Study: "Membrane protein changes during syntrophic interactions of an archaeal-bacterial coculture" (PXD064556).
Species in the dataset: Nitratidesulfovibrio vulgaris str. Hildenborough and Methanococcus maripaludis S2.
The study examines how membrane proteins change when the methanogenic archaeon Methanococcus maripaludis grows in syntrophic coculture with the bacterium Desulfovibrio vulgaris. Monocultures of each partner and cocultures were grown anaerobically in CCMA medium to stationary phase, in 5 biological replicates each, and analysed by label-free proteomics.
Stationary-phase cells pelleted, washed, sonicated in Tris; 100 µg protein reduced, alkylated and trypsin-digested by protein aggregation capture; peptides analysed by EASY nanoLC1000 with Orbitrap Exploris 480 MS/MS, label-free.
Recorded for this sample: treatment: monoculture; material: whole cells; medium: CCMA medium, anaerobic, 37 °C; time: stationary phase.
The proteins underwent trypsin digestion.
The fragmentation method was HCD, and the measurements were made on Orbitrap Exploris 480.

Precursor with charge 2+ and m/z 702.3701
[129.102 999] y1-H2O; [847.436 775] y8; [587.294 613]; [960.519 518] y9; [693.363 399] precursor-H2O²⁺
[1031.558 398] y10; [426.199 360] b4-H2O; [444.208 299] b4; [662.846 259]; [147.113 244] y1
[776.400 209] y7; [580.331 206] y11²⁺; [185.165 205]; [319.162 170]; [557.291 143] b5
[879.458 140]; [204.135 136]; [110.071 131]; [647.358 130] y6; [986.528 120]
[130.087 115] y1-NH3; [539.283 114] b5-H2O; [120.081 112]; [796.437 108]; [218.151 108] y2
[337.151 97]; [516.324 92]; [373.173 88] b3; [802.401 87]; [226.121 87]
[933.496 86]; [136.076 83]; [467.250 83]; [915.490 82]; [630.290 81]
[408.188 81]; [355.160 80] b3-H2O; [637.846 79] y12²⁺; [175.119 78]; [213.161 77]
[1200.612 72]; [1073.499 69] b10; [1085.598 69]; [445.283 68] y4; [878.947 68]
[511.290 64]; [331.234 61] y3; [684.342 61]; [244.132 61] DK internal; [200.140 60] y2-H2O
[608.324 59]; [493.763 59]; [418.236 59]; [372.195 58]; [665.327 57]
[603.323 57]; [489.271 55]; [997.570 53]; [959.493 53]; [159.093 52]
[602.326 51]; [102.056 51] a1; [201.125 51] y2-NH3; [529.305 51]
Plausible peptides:
  EDKAIAEMANLAK (99%)
PTMs: none | Molecular formula: C59H102N16O21S | Calculated monoisotopic mass: 1402.7126 Da | Precursor error: +9.3 ppm | Matched intensity: 59% | Bond coverage: 11 of 12 | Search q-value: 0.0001 | Protein's organism: Methanococcus maripaludis | Measured neutral mass: 1402.726 Da | Order not shown by the fragments: M8-A9